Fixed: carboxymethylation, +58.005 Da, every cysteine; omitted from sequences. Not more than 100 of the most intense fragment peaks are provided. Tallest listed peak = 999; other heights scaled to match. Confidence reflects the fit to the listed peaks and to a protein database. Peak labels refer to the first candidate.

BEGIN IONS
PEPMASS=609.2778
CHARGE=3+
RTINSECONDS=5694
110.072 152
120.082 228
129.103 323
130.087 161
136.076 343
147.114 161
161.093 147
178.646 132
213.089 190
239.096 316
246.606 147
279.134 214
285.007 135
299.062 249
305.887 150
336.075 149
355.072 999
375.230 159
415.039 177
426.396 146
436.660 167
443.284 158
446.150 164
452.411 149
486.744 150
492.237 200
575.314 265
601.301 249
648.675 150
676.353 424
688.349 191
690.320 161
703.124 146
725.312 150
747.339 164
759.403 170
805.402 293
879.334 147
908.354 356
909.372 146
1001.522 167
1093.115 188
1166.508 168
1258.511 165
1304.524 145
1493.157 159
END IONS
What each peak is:
147.11	y1 +K
375.23	y3 +EV
575.31	y5 +AE
676.35	y6 +T
805.40	y7 +E
690.32	b6
747.34	b7 +G
908.35	b8 +C
129.10	y1-H2O
130.09	y1-NH3
Proposed peptides:
#1 KMEDSVGCLETAEEVK [99%]
Chemical formula: C74H124N18O31S2; Theoretical neutral mass: 1824.8121 Da; Precursor mass error: -0.3 ppm; Intensity explained: 26%; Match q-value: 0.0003; Observed mass: 1824.812 Da

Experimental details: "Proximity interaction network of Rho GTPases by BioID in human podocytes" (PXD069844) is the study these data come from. The sample was obtained from Homo sapiens. Recorded for this sample: material: immortalized podocytes, streptavidin pulldown; treatment: BioID bait Cdc42; genotype: nucleotide-free mutant. Proteolysis was carried out with trypsin. Spectrometer: Orbitrap Fusion.